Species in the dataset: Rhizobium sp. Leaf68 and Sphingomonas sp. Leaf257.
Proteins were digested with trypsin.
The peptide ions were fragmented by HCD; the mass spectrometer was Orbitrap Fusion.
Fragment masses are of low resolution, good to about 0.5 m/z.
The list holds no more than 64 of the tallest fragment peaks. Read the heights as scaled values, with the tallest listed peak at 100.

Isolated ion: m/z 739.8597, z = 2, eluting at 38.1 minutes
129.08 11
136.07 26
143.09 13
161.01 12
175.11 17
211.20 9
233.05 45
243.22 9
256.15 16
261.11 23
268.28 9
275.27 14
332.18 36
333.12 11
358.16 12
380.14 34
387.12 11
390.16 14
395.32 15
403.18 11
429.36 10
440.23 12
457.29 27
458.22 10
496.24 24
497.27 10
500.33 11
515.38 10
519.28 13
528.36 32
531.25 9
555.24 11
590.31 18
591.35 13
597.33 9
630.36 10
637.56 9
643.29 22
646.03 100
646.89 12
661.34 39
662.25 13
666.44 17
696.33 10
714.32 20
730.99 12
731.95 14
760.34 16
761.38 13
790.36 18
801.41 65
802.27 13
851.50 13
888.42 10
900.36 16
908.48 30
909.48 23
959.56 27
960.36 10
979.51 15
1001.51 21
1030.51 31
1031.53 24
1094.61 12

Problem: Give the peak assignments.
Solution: 275.27: y3 +AGK | 390.16: y4 +D | 519.28: y5 +E | 590.31: y6 +A | 661.34: y7 +A | 760.34: y8 +V | 888.42: y9 +Q | 959.56: y10 +A | 1030.51: y11 +A | 597.33: y12^2+ +Y | 646.03: y13^2+ +P | 696.33: y14^2+ +T | 129.08: y1-18 | 643.29: y7-18 | 801.41: b8-17 | 161.01: a2 | 730.99: precursor-18^2+ | 136.07: immonium Y | 662.25: y7 isotope | 802.27: b8-17 isotope | 960.36: y10 isotope | 1031.53: y11 isotope

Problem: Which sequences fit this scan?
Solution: STPYAAQVAAEDAGK (99%)

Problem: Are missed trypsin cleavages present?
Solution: There are none.

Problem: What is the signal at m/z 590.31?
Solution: It is y6 at m/z 590.31: the last 6 residues (AEDAGK), charge 1+.